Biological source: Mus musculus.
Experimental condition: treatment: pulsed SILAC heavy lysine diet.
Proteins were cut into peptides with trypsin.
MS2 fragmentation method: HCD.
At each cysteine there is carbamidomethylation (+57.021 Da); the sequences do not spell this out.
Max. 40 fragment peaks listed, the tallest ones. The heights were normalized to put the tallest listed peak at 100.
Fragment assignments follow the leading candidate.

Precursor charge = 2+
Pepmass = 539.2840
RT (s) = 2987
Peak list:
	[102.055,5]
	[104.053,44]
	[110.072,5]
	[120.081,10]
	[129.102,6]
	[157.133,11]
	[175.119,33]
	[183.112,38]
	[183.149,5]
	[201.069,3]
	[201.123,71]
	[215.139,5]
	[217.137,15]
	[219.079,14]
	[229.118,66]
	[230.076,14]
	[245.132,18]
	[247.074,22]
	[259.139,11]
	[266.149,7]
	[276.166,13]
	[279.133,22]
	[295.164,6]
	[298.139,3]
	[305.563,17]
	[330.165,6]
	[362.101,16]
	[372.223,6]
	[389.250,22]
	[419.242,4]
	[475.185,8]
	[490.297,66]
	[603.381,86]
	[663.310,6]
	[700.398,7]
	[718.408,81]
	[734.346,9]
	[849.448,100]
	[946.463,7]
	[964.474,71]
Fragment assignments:
mz,ion
175.119,y1
276.166,y2
389.250,y3
490.297,y4
603.381,y5
718.408,y6
849.448,y7
964.474,y8
229.118,b2
475.185,b4
259.139,y2-NH3
372.223,y3-NH3
700.398,y6-H2O
946.463,y8-H2O
201.123,a2
215.139,internal LT
219.079,internal DM-CO
247.074,internal DM
330.165,internal DLT
362.101,internal DMD
104.053,M immonium
Peptide: LDMDLTLTR
How sure: high
Lower-ranked matches: none close
Formula: C45H80N12O16S; Monoisotopic mass: 1076.5536 Da; Bond coverage: 8 of 8; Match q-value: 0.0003; Protein match: Reticulon-2 (Rtn2, O70622); Taxon: Mus musculus; Neutral mass: 1076.553 Da; Order not shown by the fragments: none